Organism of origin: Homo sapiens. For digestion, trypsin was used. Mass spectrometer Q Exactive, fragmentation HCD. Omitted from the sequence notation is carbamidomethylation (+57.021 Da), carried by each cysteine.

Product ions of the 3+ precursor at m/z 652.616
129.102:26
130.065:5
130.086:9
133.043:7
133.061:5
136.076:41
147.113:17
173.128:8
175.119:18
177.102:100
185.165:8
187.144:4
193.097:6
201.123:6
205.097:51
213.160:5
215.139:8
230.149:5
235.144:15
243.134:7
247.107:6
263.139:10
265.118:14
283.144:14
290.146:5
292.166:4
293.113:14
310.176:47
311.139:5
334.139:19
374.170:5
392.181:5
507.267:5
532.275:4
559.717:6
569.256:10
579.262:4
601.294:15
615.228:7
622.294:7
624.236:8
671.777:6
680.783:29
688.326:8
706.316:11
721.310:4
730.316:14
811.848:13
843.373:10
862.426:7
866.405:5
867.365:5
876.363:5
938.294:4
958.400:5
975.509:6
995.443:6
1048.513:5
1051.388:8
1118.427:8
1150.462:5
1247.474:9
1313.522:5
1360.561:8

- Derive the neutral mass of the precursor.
  The calculation (m/z − 1.00728) × 3 returns 1954.826 Da.

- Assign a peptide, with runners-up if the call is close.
  - GFQ[Deamidated]YVLECDHHSGDYK | confident

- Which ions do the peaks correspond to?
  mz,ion
147.113,y1
310.176,y2
569.256,y5
706.316,y6
843.373,y7
958.400,y8
1118.427,y9
559.717,y9++
1247.474,y10
624.236,y10++
1360.561,y11
680.783,y11++
730.316,y12++
811.848,y13++
876.363,y14++
205.097,b2
334.139,b3
129.102,y1-H2O
130.086,y1-NH3
292.166,y2-H2O
671.777,y11-H2O++
721.310,y12-H2O++
867.365,y14-H2O++
177.102,a2
185.165,VL-CO internal
213.160,VL internal
215.139,LE-CO internal
235.144,YV-CO internal
243.134,LE internal
263.139,YV internal
265.118,Q[Deamidated]Y-CO internal
293.113,Q[Deamidated]Y internal
392.181,Q[Deamidated]YV internal
133.043,imm C(cam)
136.076,imm Y

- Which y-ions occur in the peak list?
  y1, y2, y5, y6, y7, y8, y9, y10, y11, y12, y13 and y14.